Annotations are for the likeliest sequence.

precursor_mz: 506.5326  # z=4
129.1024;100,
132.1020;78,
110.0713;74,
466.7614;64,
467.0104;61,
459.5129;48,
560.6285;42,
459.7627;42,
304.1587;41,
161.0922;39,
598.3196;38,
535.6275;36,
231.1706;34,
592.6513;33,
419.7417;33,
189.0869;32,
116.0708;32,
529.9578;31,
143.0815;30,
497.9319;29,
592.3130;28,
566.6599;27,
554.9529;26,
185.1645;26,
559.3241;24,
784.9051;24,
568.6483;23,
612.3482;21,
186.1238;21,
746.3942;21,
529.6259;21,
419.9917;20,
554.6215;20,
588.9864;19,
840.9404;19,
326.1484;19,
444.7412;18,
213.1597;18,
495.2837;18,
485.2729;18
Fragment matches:
132.10,y1
231.17,y2
566.66,y16^3+
612.35,y17^3+
459.51,y17^4+
189.09,b2
326.15,b3
560.63,b16^3+
598.32,b17^3+
213.16,y2-H2O
161.09,a2
110.07,immonium H
459.76,y17^4+ iso1
Hits: {"STHGKFHGTVKAENGKLVI": "90%"}
Formula: C90H147N27O26; Precursor error: +0.1 ppm; Share of listed intensity explained: 38%; Cleavages seen: 5 of 18; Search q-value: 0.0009; Taxon: Homo sapiens; Residues the ladder does not order: S1-T2, G4-K16

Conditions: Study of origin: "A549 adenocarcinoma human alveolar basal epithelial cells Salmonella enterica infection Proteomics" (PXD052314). The study's record names Escherichia coli and Homo sapiens. Sample details: strain: A549; material: cells. These peptides were analyzed without prior protease digestion. The mass spectrometer used was Orbitrap Exploris 480, with HCD as the fragmentation method.